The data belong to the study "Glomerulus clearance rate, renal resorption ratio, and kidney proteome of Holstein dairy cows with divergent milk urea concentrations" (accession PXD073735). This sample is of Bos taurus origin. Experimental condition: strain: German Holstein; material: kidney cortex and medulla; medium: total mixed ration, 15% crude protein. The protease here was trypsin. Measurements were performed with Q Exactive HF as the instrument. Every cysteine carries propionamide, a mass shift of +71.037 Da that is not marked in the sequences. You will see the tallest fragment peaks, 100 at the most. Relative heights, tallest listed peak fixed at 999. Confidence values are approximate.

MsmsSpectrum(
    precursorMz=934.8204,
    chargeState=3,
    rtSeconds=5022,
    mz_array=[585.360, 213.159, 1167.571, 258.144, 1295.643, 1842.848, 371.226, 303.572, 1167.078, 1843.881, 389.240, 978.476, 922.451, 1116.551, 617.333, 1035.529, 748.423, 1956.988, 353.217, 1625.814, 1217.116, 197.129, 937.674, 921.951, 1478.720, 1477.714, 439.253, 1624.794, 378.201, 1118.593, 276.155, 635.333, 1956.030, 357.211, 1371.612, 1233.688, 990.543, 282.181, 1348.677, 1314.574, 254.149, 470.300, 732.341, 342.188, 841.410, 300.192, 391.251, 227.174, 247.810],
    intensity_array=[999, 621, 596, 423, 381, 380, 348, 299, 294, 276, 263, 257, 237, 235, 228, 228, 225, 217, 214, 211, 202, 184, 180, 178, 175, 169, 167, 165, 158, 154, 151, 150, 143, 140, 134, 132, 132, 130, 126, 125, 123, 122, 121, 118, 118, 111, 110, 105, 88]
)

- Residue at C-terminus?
  K = lysine.

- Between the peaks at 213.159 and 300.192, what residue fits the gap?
  Gap: 87.033 | Match: serine (S) | Residue mass: 87.032

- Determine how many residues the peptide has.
  Length: 24 residues.

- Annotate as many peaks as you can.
  y5 585.360; b2 213.159; y19++ isotope 1167.571; y2-H2O 258.144; y22++ 1295.643; y15 1842.848; b4 371.226; y19++ 1167.078; y3 389.240; y16++ 978.476; y15++ isotope 922.451; y18++ 1116.551; y10++ 617.333; y6 748.423; b4-H2O 353.217; int PV 197.129; y15++ 921.951; y12 isotope 1478.720; y12 1477.714; int PVIE 439.253; y13 1624.794; int TYI 378.201; y2 276.155; y10 1233.688; y8 990.543; b3-H2O 282.181; y11 1348.677; b5 470.300; b3 300.192; int II 227.174

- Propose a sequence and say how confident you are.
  {"VISAVTYIISMFEDDKELYPVIEK": "firm, 99%"}